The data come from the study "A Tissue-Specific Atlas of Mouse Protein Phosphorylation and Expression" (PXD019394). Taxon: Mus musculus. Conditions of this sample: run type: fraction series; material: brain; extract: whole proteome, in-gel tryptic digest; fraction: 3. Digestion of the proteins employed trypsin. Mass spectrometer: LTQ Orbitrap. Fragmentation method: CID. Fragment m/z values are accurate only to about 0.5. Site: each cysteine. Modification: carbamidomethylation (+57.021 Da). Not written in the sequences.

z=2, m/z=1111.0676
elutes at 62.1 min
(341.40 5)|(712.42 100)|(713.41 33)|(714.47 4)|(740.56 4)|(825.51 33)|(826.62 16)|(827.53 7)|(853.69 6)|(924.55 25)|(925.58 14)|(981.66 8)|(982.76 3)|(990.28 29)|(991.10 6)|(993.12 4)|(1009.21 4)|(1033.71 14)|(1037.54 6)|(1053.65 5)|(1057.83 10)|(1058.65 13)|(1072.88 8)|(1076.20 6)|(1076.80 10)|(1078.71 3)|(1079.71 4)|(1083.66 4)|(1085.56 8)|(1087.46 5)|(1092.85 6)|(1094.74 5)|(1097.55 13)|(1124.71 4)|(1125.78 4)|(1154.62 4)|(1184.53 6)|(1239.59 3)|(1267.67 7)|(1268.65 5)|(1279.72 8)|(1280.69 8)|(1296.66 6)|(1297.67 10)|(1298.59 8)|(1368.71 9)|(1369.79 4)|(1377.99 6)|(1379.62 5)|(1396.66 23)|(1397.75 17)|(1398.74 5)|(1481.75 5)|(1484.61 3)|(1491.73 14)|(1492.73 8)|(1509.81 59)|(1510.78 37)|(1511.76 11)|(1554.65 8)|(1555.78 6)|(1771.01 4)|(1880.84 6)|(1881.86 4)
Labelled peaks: y3 (341.40); y6 (712.42); y7 (825.51); y8 (924.55); y9 (1037.54); y10 (1124.71); y11 (1239.59); y12 (1296.66); y14 (1554.65); y18++ (990.28); b10 (1097.55); b11 (1184.53); b12 (1297.67); b13 (1396.66); b14 (1509.81); b17 (1880.84); b12-NH3 (1280.69); b14-H2O (1491.73); a13 (1368.71); a14 (1481.75); y6 isotope (713.41); y7 isotope (826.62); y10 isotope (1125.78); b12 isotope (1298.59); b13 isotope (1397.75); b14-H2O isotope (1492.73); b14 isotope (1510.78); y14 isotope (1555.78); b17 isotope (1881.86)
Shortlist:
  IEPIDVEEGDSIVLPCNPPK - very likely, 90%
Modified residues: only the fixed ones | Chemical formula: C97H157N23O34S | Matched intensity: 70% | Bond coverage: 10 of 19 | Taxon: Mus musculus | Measured neutral mass: 2220.121 Da